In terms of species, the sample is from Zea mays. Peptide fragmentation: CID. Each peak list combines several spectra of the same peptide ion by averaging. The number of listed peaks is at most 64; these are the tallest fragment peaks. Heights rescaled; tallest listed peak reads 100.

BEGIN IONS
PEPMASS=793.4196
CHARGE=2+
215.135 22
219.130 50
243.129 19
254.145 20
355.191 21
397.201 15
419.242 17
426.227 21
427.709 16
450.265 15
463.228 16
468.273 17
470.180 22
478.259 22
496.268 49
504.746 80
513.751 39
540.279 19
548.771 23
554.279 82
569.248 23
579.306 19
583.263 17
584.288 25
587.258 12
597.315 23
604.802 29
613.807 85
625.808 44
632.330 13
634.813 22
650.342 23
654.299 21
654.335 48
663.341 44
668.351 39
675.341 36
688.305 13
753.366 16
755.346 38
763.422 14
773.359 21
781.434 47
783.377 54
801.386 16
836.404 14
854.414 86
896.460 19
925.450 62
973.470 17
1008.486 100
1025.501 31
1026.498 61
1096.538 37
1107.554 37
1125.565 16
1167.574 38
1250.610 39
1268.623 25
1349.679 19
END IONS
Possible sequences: {"ELPGVTALDEAATVTV": "very high"}
Modifications: none
Molecular formula: C69H116N16O26
Assigned peaks: a2 215.135, y2 219.130, b2 243.129, int PGV 254.145, int PGVT 355.191, b4 397.201, y4 419.242, int PGVTA 426.227, a5 468.273, b5-H2O 478.259, b5 496.268, b6-H2O 579.306, b6 597.315, b7-H2O 650.342, b7 668.351, b8-H2O 763.422, b8 781.434, b9 896.460, b10 1025.501, b11 1096.538, b12 1167.574, b13-H2O 1250.610, b13 1268.623, b14-H2O 1349.679